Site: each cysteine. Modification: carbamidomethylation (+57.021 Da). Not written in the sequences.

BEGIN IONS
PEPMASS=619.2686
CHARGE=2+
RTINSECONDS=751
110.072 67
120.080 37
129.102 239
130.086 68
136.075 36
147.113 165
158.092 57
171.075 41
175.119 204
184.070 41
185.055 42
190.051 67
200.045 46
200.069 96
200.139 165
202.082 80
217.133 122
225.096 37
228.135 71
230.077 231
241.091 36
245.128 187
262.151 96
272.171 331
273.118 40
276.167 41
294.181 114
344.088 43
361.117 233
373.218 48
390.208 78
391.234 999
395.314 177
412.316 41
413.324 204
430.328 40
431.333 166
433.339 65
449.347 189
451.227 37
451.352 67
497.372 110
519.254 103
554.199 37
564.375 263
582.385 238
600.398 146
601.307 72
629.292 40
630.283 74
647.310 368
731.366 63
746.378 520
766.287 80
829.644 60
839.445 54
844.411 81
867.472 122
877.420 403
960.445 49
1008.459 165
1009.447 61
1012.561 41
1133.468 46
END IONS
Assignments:
y1 +R	175.119
y3 +TN	390.208
y4 +E	519.254
y5 +Q	647.310
y6 +V	746.378
y7 +M	877.420
y8 +M	1008.459
b2 +ND	230.077
b3 +M	361.117
y1-NH3	158.092
y5-NH3	630.283
b3-NH3	344.088
a2	202.082
Interpretation: NDMMVQETNR
How sure: 0.99
Modified residues: none; Calculated monoisotopic mass: 1236.5227 Da; Error: -0.0 ppm; Cleavages seen: 7 of 9; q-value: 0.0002; Protein match: Obscurin isoform X1 (408830, A0A7M7LMT7); Taxon: Apis mellifera; Precursor neutral mass: 1236.523 Da

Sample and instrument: organism=Apis mellifera. Digestion of the proteins employed trypsin. Recorded on Q Exactive.